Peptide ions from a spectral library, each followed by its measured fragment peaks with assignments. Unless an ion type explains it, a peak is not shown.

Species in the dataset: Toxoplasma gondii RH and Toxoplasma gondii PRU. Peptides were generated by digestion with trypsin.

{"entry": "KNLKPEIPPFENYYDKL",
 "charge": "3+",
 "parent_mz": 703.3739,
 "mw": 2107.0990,
 "MZ": [136.0761,226.1189,227.1030,244.1290,260.1971,339.2018,340.1863,356.2298,374.1726,375.2249,453.2831,460.7841,468.2847,471.2281,484.3251,488.2167,581.3782,585.2676,594.7818,634.3047,634.8009,643.3104,651.2792,710.4208,748.3307,795.5057,815.3941,823.5053,926.4200,944.4383,1091.5059,1170.5518,1188.5596,1285.6069],
 "int": [3,9,9,6,6,5,13,8,4,6,4,5,9,10,15,3,14,18,7,4,6,41,13,18,30,9,19,73,5,18,23,15,98,100],
 "annotation": ["immonium Y","b2-NH3","internal PE","internal DK","y2","b3-NH3","internal PEI","b3","internal PFE","y3","internal NLKP","b8²⁺","internal LKPE","internal PPFE","b4","internal PFEN","b5","internal PPFEN","y9²⁺","y10-H2O²⁺","y10-NH3²⁺","y10²⁺","internal PFENY","b6","internal PPFENY","a7","y6","b7","y7-H2O","y7","y8","y9-H2O","y9","y10"]}
Confidence: very strong